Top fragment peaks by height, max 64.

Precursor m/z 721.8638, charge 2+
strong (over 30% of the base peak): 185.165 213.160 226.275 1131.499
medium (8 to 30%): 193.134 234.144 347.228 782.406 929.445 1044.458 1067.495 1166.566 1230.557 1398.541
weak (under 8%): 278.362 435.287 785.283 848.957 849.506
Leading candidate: VLVSDM(ox)SSNFISK
Estimated confidence: high
Monoisotopic mass: 1441.7123 Da | Error: +0.5 ppm | Share of listed intensity explained: 68% | Backbone bonds with an ion: 7 of 12 | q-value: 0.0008 | From protein: Phosphoserine aminotransferase (CHLRE_07g331550v5, A8IH03) | Location: 210-222 | Taxon: Chlamydomonas reinhardtii
Assigned peaks: 185.165 (a2), 213.160 (b2), 234.144 (y2), 347.228 (y3), 782.406 (y7), 929.445 (y8), 1044.458 (y9), 1067.495 (y10-CH4SO), 1131.499 (y10), 1166.566 (y11-CH4SO), 1230.557 (y11)

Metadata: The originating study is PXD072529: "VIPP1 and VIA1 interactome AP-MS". Organisms in this study: Synechocystis sp. PCC 6803 and Chlamydomonas reinhardtii. The study identifies interaction partners of the chloroplast protein VIA1 and the thylakoid remodelling factor VIPP1, using FLAG and anti-VIPP1 co-immunoprecipitation with mass spectrometry in Chlamydomonas reinhardtii under standard and high light, in wild type and via1 backgrounds, with bead-only or untagged controls. A FLAG IP of a tagged VIA1 ortholog in Synechocystis sp. PCC 6803 tests conservation. Conditions of this sample: extract: co-immunoprecipitation eluate, in-gel trypsin digest. The digestion used trypsin. These are HCD spectra.